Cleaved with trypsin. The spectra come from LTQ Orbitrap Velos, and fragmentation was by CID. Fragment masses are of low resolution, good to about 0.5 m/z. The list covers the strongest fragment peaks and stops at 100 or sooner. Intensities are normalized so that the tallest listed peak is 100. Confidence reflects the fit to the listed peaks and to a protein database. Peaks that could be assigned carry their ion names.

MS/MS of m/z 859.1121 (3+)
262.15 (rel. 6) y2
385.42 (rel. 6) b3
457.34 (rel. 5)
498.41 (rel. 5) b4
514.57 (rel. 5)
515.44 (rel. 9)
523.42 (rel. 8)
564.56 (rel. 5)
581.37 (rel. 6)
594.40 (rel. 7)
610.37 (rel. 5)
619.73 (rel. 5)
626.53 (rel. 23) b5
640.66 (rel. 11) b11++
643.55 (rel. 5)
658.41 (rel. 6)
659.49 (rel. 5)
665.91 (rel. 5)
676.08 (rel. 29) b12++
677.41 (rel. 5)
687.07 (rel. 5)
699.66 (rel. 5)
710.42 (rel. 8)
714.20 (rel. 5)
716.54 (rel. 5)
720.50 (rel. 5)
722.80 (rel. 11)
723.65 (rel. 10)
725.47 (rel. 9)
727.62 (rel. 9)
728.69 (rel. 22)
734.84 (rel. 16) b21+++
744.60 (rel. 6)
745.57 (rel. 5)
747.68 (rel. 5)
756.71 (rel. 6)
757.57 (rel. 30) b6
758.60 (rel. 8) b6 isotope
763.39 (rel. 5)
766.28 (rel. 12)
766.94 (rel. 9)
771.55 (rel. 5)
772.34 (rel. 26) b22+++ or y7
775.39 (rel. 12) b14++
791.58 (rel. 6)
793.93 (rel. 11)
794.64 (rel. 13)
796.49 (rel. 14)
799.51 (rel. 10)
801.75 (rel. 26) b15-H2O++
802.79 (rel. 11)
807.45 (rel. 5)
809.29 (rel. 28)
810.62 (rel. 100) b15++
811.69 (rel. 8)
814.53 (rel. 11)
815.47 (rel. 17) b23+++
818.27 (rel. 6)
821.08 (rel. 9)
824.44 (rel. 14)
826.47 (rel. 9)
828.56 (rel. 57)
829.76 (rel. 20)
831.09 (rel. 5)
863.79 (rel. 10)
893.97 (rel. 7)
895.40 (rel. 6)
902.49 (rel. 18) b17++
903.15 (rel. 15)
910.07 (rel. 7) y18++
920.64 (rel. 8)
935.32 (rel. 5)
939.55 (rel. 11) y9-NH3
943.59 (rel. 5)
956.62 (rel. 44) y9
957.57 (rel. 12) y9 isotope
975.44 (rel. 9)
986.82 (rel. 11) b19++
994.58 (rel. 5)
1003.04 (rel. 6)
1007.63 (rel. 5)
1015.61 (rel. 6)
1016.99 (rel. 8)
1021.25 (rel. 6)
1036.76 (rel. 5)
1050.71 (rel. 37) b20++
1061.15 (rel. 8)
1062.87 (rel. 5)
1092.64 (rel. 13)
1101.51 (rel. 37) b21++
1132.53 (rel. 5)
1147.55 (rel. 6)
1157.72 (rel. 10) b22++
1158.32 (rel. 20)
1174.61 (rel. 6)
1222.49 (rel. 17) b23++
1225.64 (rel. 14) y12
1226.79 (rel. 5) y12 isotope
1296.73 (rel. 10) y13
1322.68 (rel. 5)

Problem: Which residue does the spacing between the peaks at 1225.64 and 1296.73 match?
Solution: The spacing comes out at 71.09. That corresponds to alanine (A), residue mass 71.04.

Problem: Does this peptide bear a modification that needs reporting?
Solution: No reportable modification.

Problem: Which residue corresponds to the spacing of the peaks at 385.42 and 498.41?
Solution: Observed 112.99, residue mass 113.08, matched to leucine or isoleucine (L/I).

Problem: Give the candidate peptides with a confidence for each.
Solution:
1) RVEIQMPKPAEAPTAPSPAQTLEN | 0.99

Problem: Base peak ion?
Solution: It is b15++ at m/z 810.62: the first 15 residues (RVEIQMPKPAEAPTA), charge 2+.

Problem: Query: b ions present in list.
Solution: b3, b4, b5, b6, b11, b12, b14, b15, b17, b19, b20, b21, b22 and b23.